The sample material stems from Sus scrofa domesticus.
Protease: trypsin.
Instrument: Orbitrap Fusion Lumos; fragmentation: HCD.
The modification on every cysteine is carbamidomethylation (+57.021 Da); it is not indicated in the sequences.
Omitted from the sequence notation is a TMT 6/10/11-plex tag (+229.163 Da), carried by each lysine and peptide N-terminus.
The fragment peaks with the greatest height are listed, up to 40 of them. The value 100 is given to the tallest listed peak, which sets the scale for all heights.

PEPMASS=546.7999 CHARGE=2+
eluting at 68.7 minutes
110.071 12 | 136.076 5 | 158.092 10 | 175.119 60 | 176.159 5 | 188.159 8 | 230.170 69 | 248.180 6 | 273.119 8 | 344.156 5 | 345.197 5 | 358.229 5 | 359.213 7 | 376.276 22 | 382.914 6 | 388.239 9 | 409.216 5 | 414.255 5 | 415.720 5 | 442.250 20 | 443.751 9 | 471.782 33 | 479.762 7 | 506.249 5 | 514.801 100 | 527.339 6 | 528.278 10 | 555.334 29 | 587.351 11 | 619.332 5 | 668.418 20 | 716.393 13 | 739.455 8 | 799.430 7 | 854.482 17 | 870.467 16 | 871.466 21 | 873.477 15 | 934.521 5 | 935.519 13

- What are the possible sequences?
  M[+15.9949]ELLADR
Conf.: secure, 99%
Alternative assignments: none found

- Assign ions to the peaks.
  prec-CH4SO++ 514.801
cleaved tag 230.170
y_1 175.119
b_3-CH4SO 555.334
b_2-CH4SO 442.250
b_4-CH4SO 668.418
b_6-CH4SO 854.482
y_6 716.393
y_5 587.351
y_1-NH3 158.092
y_2-NH3 273.119
b_5-CH4SO 739.455
b_2 506.249
y_3-NH3 344.156
b_3 619.332

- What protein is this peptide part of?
  Sialate O-acetylesterase (SIAE, A0A8D0M1C1), residues 449 to 455; number of other genes with the same peptide: 4.

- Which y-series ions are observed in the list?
  y1, y5 and y6.

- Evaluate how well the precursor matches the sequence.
  Calculated m/z: 546.7997; error: +0.4 ppm.

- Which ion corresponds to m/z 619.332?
  At m/z 619.332: b_3, corresponding to the first 3 residues (MEL), charge 1+.